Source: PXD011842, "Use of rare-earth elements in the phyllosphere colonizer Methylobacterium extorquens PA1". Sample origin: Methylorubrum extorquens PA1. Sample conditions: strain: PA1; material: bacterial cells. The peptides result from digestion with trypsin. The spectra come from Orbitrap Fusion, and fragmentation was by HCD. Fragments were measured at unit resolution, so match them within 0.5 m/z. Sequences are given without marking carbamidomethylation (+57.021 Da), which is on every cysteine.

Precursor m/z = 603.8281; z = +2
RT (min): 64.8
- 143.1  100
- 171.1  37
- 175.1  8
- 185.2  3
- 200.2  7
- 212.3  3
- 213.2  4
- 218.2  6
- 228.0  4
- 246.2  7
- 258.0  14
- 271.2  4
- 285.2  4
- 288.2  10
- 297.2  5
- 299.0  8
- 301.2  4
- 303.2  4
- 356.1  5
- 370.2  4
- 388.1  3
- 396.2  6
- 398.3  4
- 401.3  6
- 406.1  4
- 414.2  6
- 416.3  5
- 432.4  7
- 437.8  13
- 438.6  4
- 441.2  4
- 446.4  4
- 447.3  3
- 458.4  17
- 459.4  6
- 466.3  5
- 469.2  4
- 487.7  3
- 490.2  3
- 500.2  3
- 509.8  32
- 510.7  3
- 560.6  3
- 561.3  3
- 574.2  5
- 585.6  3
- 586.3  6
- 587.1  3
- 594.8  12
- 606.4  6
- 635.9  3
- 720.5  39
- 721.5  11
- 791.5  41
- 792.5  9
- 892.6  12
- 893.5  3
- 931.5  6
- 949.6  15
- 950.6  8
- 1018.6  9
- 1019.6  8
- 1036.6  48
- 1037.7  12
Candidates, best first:
#1 GISGTADFGILR	confident
Error: +1.0 ppm | Measured neutral mass: 1205.642 Da
Fragment matches: a2 = 143.1; b2 = 171.1; y1 = 175.1; b3 = 258.0; y2-NH3 = 271.2; y2 = 288.2; b4-H2O = 297.2; b5-H2O = 398.3; y3 = 401.3; b5 = 416.3; y8-H2O²⁺ = 437.8; y4 = 458.4; b6-H2O = 469.2; y10-H2O²⁺ = 509.8; precursor-H2O²⁺ = 594.8; y6 = 720.5; y6 iso1 = 721.5; y7 = 791.5; y7 iso1 = 792.5; y8 = 892.6; y8 iso1 = 893.5; y9-H2O = 931.5; y9 = 949.6; y9 iso1 = 950.6; y10-H2O = 1018.6; y10 = 1036.6; y10 iso1 = 1037.7